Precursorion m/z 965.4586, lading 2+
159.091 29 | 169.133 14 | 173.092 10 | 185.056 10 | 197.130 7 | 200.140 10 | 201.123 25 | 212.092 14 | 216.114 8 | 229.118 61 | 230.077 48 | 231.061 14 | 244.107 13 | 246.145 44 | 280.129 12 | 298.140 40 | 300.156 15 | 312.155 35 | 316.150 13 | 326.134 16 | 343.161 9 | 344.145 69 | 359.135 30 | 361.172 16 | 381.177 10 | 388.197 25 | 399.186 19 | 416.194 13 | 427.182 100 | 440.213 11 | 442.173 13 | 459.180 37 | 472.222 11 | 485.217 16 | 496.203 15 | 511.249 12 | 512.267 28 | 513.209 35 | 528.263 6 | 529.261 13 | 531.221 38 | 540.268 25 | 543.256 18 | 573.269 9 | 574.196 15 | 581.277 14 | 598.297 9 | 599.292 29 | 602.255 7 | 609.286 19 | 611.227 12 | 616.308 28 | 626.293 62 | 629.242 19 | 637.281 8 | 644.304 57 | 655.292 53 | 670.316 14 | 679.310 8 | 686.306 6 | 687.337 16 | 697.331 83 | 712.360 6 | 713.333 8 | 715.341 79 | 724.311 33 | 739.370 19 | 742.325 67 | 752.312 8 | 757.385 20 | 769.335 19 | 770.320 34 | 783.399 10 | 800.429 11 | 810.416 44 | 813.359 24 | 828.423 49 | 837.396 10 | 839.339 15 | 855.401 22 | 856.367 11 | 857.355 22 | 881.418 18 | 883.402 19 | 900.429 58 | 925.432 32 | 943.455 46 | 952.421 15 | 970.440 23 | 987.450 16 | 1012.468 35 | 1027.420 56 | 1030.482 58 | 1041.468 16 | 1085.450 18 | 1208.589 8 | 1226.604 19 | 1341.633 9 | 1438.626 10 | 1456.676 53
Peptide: ATGWDLALDSPVDDIDNL
Conf.: 99%
Runners-up: n/a
Calculated monoisotopic mass: 1928.9004 Da | Precursor mass error: +1.2 ppm | Share of listed intensity explained: 64% | Bonds covered: 13 of 17 | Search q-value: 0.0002 | Termini: one end was not made by the enzyme | Order not fixed by the main ion series: A1-T2, G3-W4, P11-V12, N17-L18
Peak identities: 159.091 = immonium W, 169.133 = int(PV-CO), 173.092 = b2, 197.130 = int(PV), 216.114 = int(GW-CO), 229.118 = y2-NH3, 230.077 = int(DN), 231.061 = int(DD), 244.107 = int(GW), 246.145 = y2, 298.140 = int(LDS-H2O), 300.156 = int(DLA), 312.155 = int(PVD), 316.150 = int(LDS), 343.161 = y3-H2O, 344.145 = y3-NH3, 359.135 = int(GWD), 361.172 = y3, 388.197 = a4, 399.186 = int(DSPV), 416.194 = b4, 427.182 = int(PVDD), 472.222 = int(GWDL), 513.209 = b5-H2O, 531.221 = b5, 540.268 = int(PVDDI), 616.308 = a6, 626.293 = b6-H2O, 644.304 = b6, 655.292 = int(PVDDID), 686.306 = y6-H2O, 697.331 = b7-H2O, 715.341 = b7, 800.429 = a8, 810.416 = b8-H2O, 828.423 = b8, 883.402 = y8-NH3, 900.429 = y8, 925.432 = b9-H2O, 943.455 = b9, 970.440 = y9-NH3, 987.450 = y9, 1012.468 = b10-H2O, 1030.482 = b10, 1085.450 = y10-NH3, 1208.589 = b12-H2O, 1226.604 = b12, 1341.633 = b13, 1456.676 = b14

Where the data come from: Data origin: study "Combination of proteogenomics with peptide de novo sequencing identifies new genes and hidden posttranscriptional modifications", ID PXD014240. This one is from Sordaria macrospora. Conditions of this sample: strain: R19027 (wild type); genotype: wild type; genome: PRJNA391581; material: mycelium; time: 7 days; medium: BMM liquid medium; method: trypsin digestion, pH 8. Proteins were subjected to digestion with trypsin.